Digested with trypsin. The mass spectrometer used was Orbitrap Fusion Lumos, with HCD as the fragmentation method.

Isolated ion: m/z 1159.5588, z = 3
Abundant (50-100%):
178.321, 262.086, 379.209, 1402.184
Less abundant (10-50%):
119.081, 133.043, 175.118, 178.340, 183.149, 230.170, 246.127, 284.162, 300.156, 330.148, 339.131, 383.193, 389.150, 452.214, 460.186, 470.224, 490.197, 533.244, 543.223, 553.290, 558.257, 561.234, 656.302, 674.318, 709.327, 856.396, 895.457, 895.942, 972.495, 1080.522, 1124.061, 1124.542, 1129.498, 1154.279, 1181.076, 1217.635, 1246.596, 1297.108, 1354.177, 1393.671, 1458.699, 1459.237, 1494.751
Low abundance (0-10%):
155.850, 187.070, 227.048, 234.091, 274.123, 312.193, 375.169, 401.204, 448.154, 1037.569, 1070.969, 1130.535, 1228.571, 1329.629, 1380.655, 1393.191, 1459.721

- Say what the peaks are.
  1402.184,y23(2+)
379.209,y3
262.086,b2
856.396,y8
230.170,whole tag
490.197,b4
1393.671,y23-NH3(2+)
543.223,b5-H2O
709.327,y7
561.234,b5
389.150,int. C[+57.0215]ID
1129.498,y10
300.156,int. IDA
460.186,int. C[+57.0215]IDA
175.118,y1
246.127,int. C[+57.0215]I-CO
1181.076,y19(2+)
1297.108,y21(2+)
1246.596,y20(2+)
1080.522,y17(2+)
133.043,imm. C(cam)
533.244,y5-H2O
656.302,b6-H2O
674.318,b6
1124.061,y18(2+)
972.495,y15(2+)
1393.191,y23-H2O(2+)
274.123,int. C[+57.0215]I
1329.629,y12
1228.571,y11
234.091,a2
375.169,b3
187.070,int. DA
312.193,int. PLT

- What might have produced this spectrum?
  TC[+57.0215]IDALPLTMNSSEK[+229.1629]QETVC[+57.0215]IFGTGDFGR (prob. 99%)

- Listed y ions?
  y1, y3, y7, y8, y10, y11, y12, y15, y17, y18, y19, y20, y21 and y23.

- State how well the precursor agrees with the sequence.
  m/z (calc) = 1159.5614; error = -2.3 ppm.

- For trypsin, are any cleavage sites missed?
  The enzyme failed to cut after K15, giving a count of 1.